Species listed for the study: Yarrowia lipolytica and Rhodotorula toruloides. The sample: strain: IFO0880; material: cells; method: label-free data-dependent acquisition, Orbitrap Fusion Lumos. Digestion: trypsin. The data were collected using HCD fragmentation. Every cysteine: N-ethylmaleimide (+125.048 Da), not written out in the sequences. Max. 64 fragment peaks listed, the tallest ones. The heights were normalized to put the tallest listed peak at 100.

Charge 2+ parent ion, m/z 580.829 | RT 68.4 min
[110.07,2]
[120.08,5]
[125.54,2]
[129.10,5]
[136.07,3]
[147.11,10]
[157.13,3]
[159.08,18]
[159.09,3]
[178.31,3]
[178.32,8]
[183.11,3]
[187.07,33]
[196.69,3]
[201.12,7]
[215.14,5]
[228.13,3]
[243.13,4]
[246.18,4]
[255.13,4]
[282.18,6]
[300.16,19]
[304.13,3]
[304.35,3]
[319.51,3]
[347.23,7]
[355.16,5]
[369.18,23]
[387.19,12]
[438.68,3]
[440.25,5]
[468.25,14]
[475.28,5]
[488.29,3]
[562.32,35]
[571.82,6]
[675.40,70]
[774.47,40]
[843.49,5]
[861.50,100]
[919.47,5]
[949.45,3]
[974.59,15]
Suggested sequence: DALSVLSQTVK
Match confidence: very strong
PTMs: none
Chemical formula: C50H89N13O18
Calculated monoisotopic mass: 1159.6449 Da
Intensity explained: 83%
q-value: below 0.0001
Neutral mass: 1159.643 Da
Order not shown by the fragments: D1-A2
Assignments: 129.10 -> y1-H2O; 147.11 -> y1; 159.08 -> a2; 183.11 -> LS-H2O internal; 187.07 -> b2; 201.12 -> LS internal; 246.18 -> y2; 300.16 -> b3; 347.23 -> y3; 369.18 -> b4-H2O; 387.19 -> b4; 468.25 -> b5-H2O; 475.28 -> y4; 562.32 -> y5; 571.82 -> precursor-H2O^2; 675.40 -> y6; 774.47 -> y7; 843.49 -> y8-H2O; 861.50 -> y8; 974.59 -> y9